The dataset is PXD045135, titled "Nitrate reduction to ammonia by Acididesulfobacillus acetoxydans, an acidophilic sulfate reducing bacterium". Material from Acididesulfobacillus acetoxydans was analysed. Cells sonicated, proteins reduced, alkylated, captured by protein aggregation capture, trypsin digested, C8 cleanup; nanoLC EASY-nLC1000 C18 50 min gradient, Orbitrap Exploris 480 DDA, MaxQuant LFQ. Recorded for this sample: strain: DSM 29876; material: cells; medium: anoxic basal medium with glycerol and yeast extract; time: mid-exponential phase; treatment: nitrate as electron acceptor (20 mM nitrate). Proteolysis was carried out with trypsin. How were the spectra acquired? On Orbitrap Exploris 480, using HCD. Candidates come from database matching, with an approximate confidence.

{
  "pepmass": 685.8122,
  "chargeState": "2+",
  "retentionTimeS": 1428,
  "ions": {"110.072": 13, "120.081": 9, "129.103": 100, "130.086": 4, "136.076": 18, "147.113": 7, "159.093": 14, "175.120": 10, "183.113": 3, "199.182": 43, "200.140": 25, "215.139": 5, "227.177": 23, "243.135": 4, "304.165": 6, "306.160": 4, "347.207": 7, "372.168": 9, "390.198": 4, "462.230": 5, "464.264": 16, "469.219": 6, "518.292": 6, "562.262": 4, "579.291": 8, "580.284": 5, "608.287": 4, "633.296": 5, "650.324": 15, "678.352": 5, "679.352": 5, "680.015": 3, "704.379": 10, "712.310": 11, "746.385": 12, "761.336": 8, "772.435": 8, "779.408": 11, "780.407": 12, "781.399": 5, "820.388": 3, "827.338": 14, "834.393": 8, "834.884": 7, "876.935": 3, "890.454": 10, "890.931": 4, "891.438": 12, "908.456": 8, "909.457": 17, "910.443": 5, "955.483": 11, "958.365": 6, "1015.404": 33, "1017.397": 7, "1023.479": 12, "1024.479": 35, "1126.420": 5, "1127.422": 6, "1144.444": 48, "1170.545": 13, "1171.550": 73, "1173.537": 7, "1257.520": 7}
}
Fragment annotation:
m/z 175.12: y1 +R
m/z 306.16: y2 +M
m/z 469.22: y3 +Y
m/z 712.31: y5 +NE
m/z 827.34: y6 +D
m/z 1015.40: y8 +GM
m/z 1144.44: y9 +E
m/z 1257.52: y10 +L
m/z 227.18: b2 +IL
m/z 1126.42: y9-H2O
m/z 1127.42: y9-NH3
m/z 199.18: a2
m/z 136.08: Y immonium
Proposed peptide: ILEGMDNEYMR
Confidence: very high
Alternative assignments: n/a
Precursor mass error: +6.7 ppm
Intensity explained: 28%
Backbone bonds with an ion: 8 of 10
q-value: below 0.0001
Taxon: Acididesulfobacillus acetoxydans
Probable second peptide in the scan: AKFDETVDAAFR, charge 2, m/z 685.34; its peaks: b2 200.14, b3 347.21, y4 464.26, y5 579.29, y7 779.41, y8 908.46, y9 1023.48, y10 1170.55